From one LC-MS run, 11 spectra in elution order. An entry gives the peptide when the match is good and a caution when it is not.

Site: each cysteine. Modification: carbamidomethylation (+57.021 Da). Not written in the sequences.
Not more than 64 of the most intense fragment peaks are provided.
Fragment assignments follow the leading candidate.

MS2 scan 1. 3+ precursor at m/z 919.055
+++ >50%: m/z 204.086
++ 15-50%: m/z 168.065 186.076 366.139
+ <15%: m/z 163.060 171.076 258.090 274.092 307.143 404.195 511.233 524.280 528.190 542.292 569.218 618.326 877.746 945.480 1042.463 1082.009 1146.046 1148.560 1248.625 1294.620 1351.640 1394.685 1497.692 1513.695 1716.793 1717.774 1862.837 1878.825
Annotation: 307.143 -> y2+ +CK, 404.195 -> y3+ +P, 618.326 -> y5+ +TL, 542.292 -> b6+, 524.280 -> b6-H2O+, 168.065 -> oxonium HexNAc-2H2O, 186.076 -> oxonium HexNAc-H2O, 204.086 -> oxonium HexNAc, 366.139 -> oxonium HexHexNAc, 528.190 -> oxonium Hex2HexNAc, 945.480 -> Y0+, 1148.560 -> Y1+, 1294.620 -> Y1+Fuc+, 1351.640 -> Y2+, 1497.692 -> Y2+Fuc+, 1513.695 -> Y3+, 258.090 -> int PC
Proposed sequence: GGN(HexNAc5Hex4Fuc1)VTLPCK
Confidence: highly likely
Neutral mass: 2754.143 Da
Residues whose order the peaks leave open: G1-V4, T5-L6, C8-K9

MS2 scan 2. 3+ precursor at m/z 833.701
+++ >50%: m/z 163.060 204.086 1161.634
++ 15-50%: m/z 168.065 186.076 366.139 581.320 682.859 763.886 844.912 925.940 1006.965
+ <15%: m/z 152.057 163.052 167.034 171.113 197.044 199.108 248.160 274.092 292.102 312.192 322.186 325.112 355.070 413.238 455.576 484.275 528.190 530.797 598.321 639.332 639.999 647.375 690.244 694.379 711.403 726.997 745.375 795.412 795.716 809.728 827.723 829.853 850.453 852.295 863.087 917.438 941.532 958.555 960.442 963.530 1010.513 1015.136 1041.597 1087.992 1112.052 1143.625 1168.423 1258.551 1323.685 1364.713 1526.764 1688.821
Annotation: 248.160 -> y2+ +TK, 647.375 -> y6+, 199.108 -> b2+ +TP, 312.192 -> b3+ +L, 413.238 -> b4+ +T, 484.275 -> b5+ +A, 598.321 -> b6+ +N, 711.403 -> b7+ +I, 694.379 -> b7-NH3+, 171.113 -> a2+, 168.065 -> oxonium HexNAc-2H2O, 186.076 -> oxonium HexNAc-H2O, 204.086 -> oxonium HexNAc, 366.139 -> oxonium HexHexNAc, 455.576 -> Y2+++, 528.190 -> oxonium Hex2HexNAc, 581.320 -> Y1++, 682.859 -> Y2++, 763.886 -> Y3++, 844.912 -> Y4++, 925.940 -> Y5++, 958.555 -> Y0+, 1161.634 -> Y1+, 1364.713 -> Y2+, 1526.764 -> Y3+, 1688.821 -> Y4+
Proposed sequence: TPLTANITK with an N-glycan of about 1541 Da, composition not settled
Confidence: highly likely
Neutral mass: 2498.081 Da

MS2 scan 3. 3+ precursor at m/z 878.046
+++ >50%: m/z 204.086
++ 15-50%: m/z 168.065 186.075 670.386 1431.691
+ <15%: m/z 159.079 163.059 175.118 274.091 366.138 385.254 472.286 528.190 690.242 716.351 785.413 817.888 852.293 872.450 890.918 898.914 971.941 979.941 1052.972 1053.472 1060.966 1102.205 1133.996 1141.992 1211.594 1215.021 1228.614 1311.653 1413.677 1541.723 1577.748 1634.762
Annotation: 175.118 -> y1+ +R, 385.254 -> y3+ +PL, 472.286 -> y4+ +S, 670.386 -> y6+ +PT, 785.413 -> y7+ +D, 872.450 -> y8+ +S, 168.065 -> oxonium HexNAc-2H2O, 186.075 -> oxonium HexNAc-H2O, 204.086 -> oxonium HexNAc, 366.138 -> oxonium HexHexNAc, 528.190 -> oxonium Hex2HexNAc, 716.351 -> Y1++, 817.888 -> Y2++, 890.918 -> Y2+Fuc++, 898.914 -> Y3++, 979.941 -> Y4++, 1060.966 -> Y5++, 1228.614 -> Y0+, 1431.691 -> Y1+, 1577.748 -> Y1+Fuc+, 1634.762 -> Y2+
Proposed sequence: EN(HexNAc3Hex4Fuc1)ISDPTSPLR
Confidence: highly likely
Neutral mass: 2631.116 Da
Residues whose order the peaks leave open: E1-I3, P6-T7, P9-L10

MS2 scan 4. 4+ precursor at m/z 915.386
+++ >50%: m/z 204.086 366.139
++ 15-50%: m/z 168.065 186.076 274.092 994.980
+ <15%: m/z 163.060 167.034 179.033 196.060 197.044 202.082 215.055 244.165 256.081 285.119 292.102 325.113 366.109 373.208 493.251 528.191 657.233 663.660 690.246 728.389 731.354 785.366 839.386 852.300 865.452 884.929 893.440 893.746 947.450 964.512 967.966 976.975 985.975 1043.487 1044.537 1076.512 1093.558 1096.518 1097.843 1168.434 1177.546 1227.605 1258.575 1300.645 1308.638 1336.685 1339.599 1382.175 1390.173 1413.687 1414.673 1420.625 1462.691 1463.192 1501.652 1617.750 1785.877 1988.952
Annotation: 373.208 -> y3+ +PEK, 728.389 -> y6+ +NLQ, 865.452 -> y7+ +H, 964.512 -> y8+ +V, 1093.558 -> y9+ +E, 1336.685 -> y12+ +GSV, 202.082 -> b2+ +NS, 1413.687 -> b13+, 285.119 -> b3-H2O+, 168.065 -> oxonium HexNAc-2H2O, 186.076 -> oxonium HexNAc-H2O, 204.086 -> oxonium HexNAc, 274.092 -> oxonium NeuAc-H2O, 292.102 -> oxonium NeuAc, 366.139 -> oxonium HexHexNAc, 528.191 -> oxonium Hex2HexNAc, 657.233 -> oxonium HexHexNAcNeuAc, 663.660 -> Y1+++, 731.354 -> Y2+++, 785.366 -> Y3+++, 839.386 -> Y4+++, 893.440 -> Y0++, 994.980 -> Y1++, 1096.518 -> Y2++, 1177.546 -> Y3++, 1258.575 -> Y4++, 1339.599 -> Y5++, 1785.877 -> Y0+, 1988.952 -> Y1+, 493.251 -> int HNLQ
Proposed sequence: N(HexNAc3Hex6NeuAc1)STFGSVEVHNLQPEK
Confidence: highly likely
Neutral mass: 3657.515 Da
Residues whose order the peaks leave open: N1-S2, T3-F4, G5-V7, N11-Q13, P14-K16

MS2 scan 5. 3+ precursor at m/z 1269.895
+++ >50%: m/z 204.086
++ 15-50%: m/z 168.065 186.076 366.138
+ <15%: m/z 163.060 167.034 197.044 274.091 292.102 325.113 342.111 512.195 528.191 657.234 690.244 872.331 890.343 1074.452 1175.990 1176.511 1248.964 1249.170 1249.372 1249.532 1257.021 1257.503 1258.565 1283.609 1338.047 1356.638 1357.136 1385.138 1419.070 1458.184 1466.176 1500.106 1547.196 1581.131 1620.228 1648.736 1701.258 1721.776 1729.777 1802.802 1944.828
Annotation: none
Proposed sequence: unidentified
Neutral mass: 3806.663 Da

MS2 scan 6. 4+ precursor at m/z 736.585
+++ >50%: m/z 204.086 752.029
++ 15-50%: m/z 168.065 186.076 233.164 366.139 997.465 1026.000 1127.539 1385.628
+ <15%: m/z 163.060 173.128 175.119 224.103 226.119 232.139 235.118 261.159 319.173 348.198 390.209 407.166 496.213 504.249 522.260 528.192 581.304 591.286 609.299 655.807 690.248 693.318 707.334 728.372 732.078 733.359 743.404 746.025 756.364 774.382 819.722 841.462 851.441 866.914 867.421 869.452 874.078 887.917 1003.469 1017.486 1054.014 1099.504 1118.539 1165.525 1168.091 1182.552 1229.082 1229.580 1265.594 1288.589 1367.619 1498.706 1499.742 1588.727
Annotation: 175.119 -> y1+ +R, 232.139 -> y2+ +G, 319.173 -> y3+ +S, 390.209 -> y4+ +A, 504.249 -> y5+ +N, 1182.552 -> y11+, 261.159 -> b2+ +FL, 348.198 -> b3+ +S, 522.260 -> b5+ +SS, 756.364 -> b7+ +PH, 869.452 -> b8+ +L, 774.382 -> b14++, 866.914 -> b16++ +NA, 1165.525 -> y11-NH3+, 851.441 -> b8-H2O+, 233.164 -> a2+, 728.372 -> a7+, 168.065 -> oxonium HexNAc-2H2O, 186.076 -> oxonium HexNAc-H2O, 204.086 -> oxonium HexNAc, 366.139 -> oxonium HexHexNAc, 528.192 -> oxonium Hex2HexNAc, 752.029 -> Y1+++, 819.722 -> Y2+++, 1026.000 -> Y0++, 1127.539 -> Y1++, 1229.082 -> Y2++, 235.118 -> int PH, 867.421 -> b16++ M+1, 1229.580 -> Y2++ M+1
Proposed sequence: FLSSSPHLPPSSYFN(HexNAc2Hex3)ASGR
Confidence: highly likely
Neutral mass: 2942.311 Da
Residues whose order the peaks leave open: F1-L2, P6-H7, P9-F14

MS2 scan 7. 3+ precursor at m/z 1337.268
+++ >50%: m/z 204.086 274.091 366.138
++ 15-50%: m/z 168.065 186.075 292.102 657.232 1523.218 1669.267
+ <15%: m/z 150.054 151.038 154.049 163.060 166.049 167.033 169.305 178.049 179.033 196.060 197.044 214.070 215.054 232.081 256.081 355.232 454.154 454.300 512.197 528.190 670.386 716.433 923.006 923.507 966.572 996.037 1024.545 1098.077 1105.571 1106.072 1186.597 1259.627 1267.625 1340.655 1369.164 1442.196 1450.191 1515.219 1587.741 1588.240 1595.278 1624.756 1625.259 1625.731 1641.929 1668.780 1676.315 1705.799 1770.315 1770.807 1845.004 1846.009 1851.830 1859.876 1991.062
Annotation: 355.232 -> b3+ +LLQ, 454.300 -> b4+ +V, 716.433 -> b6+ +VY, 966.572 -> b8+ +LH, 168.065 -> oxonium HexNAc-2H2O, 186.075 -> oxonium HexNAc-H2O, 204.086 -> oxonium HexNAc, 274.091 -> oxonium NeuAc-H2O, 292.102 -> oxonium NeuAc, 366.138 -> oxonium HexHexNAc, 512.197 -> oxonium HexHexNAcFuc, 528.190 -> oxonium Hex2HexNAc, 657.232 -> oxonium HexHexNAcNeuAc, 923.006 -> Y1++, 996.037 -> Y1+Fuc++, 1024.545 -> Y2++, 1105.571 -> Y3++, 1186.597 -> Y4++, 1267.625 -> Y5++, 1641.929 -> Y0+, 1845.004 -> Y1+, 1991.062 -> Y1+Fuc+, 923.507 -> Y1++ M+1, 1106.072 -> Y3++ M+1, 1846.009 -> Y1+ M+1
Proposed sequence: LLQVVYLHSNNITK with an N-glycan of about 2368 Da, composition not settled
Confidence: highly likely
Neutral mass: 4008.782 Da

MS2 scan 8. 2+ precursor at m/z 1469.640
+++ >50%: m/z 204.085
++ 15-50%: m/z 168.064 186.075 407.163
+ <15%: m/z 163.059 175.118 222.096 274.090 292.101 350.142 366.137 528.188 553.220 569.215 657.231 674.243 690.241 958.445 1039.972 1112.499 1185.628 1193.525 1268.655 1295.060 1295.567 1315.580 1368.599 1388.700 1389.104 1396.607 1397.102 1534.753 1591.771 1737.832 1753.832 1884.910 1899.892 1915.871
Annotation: none
Proposed sequence: no confident match
Neutral mass: 2937.265 Da

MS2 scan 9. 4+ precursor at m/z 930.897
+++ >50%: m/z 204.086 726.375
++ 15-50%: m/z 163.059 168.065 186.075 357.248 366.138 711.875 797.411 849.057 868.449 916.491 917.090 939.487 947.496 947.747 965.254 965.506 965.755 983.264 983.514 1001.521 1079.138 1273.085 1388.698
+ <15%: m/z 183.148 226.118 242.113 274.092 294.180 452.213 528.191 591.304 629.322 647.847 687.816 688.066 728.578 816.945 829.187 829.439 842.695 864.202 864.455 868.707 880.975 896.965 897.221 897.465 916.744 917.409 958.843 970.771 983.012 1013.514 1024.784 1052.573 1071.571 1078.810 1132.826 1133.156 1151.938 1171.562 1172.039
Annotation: none
Proposed sequence: no reliable match
Neutral mass: 3719.559 Da

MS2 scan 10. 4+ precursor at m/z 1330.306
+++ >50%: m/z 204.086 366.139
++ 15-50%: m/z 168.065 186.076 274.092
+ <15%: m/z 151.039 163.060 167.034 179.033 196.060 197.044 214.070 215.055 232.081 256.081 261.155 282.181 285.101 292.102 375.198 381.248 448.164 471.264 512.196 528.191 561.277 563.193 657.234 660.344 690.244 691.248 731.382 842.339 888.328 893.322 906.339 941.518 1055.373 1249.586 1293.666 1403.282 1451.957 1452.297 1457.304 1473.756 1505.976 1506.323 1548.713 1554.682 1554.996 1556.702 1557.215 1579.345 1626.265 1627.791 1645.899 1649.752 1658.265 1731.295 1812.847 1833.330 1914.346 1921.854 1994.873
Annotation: 261.155 -> y3+ +GGK, 375.198 -> y4+ +N, 561.277 -> y5+ +W, 660.344 -> y6+ +V, 731.382 -> y7+ +A, 941.518 -> y9+ +PI, 471.264 -> y9++, 285.101 -> b2+ +M(ox)H, 448.164 -> b3+ +Y, 563.193 -> b4+ +D, 691.248 -> b5+ +Q, 906.339 -> b7+ +SQ, 842.339 -> b7-CH4SO+, 888.328 -> b7-H2O+, 168.065 -> oxonium HexNAc-2H2O, 186.076 -> oxonium HexNAc-H2O, 204.086 -> oxonium HexNAc, 274.092 -> oxonium NeuAc-H2O, 292.102 -> oxonium NeuAc, 366.139 -> oxonium HexHexNAc, 512.196 -> oxonium HexHexNAcFuc, 528.191 -> oxonium Hex2HexNAc, 657.234 -> oxonium HexHexNAcNeuAc, 1548.713 -> Y0++, 1994.873 -> Y5++, 282.181 -> int PIA, 381.248 -> int VPIA
Proposed sequence: M(ox)HYDQSQPPYYN(HexNAc4Hex6Fuc1NeuAc1)VTAMNVPIAVWNGGK
Confidence: highly likely
Neutral mass: 5317.195 Da
Residues whose order the peaks leave open: M1-H2, S6-Q7, P8-V18, P19-I20, G25-K27

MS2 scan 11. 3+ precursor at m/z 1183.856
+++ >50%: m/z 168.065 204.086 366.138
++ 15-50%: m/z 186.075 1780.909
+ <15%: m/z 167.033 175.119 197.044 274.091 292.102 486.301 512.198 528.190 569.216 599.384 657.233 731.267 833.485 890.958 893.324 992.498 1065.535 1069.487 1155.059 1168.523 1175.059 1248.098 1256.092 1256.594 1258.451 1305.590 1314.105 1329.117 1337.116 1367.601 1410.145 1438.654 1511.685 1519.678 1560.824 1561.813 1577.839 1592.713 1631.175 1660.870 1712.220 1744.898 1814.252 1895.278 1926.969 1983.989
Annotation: none
Proposed sequence: no reliable match
Neutral mass: 3548.546 Da

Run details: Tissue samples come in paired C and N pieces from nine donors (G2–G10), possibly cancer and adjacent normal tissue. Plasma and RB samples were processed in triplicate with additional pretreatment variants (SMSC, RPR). The enzyme used for digestion was trypsin. Fragmentation = HCD.